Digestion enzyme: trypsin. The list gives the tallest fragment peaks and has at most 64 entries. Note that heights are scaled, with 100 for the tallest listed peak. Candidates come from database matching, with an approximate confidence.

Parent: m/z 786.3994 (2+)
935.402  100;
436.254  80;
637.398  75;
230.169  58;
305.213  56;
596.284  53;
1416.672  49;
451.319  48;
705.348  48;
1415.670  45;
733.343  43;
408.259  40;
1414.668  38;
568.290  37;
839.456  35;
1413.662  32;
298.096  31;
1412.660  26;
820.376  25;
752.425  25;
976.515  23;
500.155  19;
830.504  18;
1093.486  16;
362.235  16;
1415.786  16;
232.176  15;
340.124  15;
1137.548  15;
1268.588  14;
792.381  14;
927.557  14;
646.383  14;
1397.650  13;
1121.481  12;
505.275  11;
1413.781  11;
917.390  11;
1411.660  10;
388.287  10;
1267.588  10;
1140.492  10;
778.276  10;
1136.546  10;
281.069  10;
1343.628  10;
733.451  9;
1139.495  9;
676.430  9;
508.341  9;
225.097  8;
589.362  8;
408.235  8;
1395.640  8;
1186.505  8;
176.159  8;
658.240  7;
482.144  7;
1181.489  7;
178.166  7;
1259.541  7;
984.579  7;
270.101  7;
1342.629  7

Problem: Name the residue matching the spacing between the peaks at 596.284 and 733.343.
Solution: Spacing 137.059 -> histidine (H), residue mass 137.059.

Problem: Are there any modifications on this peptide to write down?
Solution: Yes - a TMTpro tag on the N-terminus, carbamidomethylation on C2 and a TMTpro tag on K7.

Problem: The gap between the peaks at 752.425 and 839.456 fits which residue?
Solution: That is a gap of 87.031, so it matches serine (S) (residue mass 87.032).

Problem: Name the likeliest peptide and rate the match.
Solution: [+304.2071]-MC[+57.0215]HSDWK[+304.2071]
Probability: 99%
Next best: none close

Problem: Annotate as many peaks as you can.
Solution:
* 225.10 = int. HS
* 270.10 = int. C[+57.0215]H-CO
* 298.10 = int. C[+57.0215]H
* 305.21 = tag ion
* 340.12 = int. HSD
* 408.26 = a1
* 436.25 = b1
* 451.32 = y1
* 500.16 = int. C[+57.0215]HSD
* 568.29 = a2
* 596.28 = b2
* 637.40 = y2
* 705.35 = a3
* 733.34 = b3
* 752.43 = y3
* 792.38 = a4
* 820.38 = b4
* 839.46 = y4
* 917.39 = b5-H2O
* 935.40 = b5
* 976.52 = y5
* 1093.49 = a6
* 1121.48 = b6
* 1136.55 = y6

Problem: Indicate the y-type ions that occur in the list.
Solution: y1, y2, y3, y4, y5 and y6.

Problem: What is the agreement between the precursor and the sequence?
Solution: The computed m/z is 786.4014; the error is therefore -2.5 ppm.